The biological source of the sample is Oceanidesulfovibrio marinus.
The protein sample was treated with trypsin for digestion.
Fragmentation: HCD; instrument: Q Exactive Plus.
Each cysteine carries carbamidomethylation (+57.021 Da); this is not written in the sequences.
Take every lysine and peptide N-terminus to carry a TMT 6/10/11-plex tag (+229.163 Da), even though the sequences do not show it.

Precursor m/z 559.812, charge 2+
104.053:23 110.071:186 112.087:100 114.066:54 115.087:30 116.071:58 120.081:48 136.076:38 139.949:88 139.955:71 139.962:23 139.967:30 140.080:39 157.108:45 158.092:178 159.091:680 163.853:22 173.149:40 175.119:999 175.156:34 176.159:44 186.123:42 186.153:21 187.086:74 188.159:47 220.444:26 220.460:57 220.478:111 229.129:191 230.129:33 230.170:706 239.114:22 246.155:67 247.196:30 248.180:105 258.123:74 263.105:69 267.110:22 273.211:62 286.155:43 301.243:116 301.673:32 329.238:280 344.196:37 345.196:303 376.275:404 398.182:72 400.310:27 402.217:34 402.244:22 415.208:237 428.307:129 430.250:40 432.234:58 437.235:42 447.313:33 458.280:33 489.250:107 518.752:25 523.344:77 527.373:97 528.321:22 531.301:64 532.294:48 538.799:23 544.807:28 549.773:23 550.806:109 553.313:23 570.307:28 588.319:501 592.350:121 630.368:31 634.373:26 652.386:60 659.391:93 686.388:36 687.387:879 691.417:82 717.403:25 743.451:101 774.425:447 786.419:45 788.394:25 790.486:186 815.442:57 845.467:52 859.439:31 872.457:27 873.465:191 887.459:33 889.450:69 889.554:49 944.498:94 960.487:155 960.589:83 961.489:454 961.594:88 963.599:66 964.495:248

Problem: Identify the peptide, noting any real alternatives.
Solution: {"DGSVVWAR": "confident, 99%"}

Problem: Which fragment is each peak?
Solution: 112.087 = Imm-R-NH3 | 157.108 = y1-H2O | 158.092 = y1-NH3 | 159.091 = Imm-W | 175.119 = y1 | 229.129 = y2-NH3 | 230.129 = internal WA-CO | 230.170 = whole tag | 246.155 = y2 | 258.123 = internal WA | 286.155 = internal VW | 345.196 = b1 | 402.217 = b2 | 415.208 = y3-NH3 | 432.234 = y3 | 489.250 = b3 | 531.301 = y4 | 550.806 = precursor-H2O^2 | 570.307 = b4-H2O | 588.319 = b4 | 630.368 = y5 | 659.391 = a5 | 687.387 = b5 | 717.403 = y6 | 774.425 = y7 | 845.467 = a6 | 873.465 = b6 | 944.498 = b7

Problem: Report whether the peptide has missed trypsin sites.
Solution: No site was missed.